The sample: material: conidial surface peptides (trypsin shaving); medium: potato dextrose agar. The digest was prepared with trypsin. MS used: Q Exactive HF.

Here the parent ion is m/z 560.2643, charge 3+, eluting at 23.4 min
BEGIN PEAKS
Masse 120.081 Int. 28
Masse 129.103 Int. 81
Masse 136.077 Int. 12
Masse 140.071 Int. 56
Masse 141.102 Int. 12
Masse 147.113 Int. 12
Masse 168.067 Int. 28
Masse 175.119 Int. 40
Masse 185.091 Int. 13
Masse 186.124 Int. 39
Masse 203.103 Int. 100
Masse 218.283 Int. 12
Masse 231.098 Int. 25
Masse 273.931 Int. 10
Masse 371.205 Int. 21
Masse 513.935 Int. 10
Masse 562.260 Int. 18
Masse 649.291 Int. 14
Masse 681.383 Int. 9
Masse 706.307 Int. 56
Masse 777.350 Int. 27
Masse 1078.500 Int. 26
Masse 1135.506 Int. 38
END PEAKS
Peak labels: [(175.119, "y1 +R"), (562.260, "y5"), (649.291, "y6 +S"), (706.307, "y7 +G"), (777.350, "y8 +A"), (1078.500, "y11 +PGF"), (1135.506, "y12 +G"), (231.098, "b2 +TE"), (203.103, "a2"), (186.124, "int GK"), (120.081, "immonium F")]
ID: TEGAGKGPGFAGSGSQDR, strong
Calculated monoisotopic mass: 1677.7707 Da | Mass error: +0.2 ppm | Matched intensity: 60% | Backbone bonds with an ion: 8 of 17 | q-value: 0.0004 | From protein: 1,3-beta-glucanosyltransferase (NFIA_033470, A1CYG1) | Neutral mass: 1677.771 Da | Specificity: one end was not made by the enzyme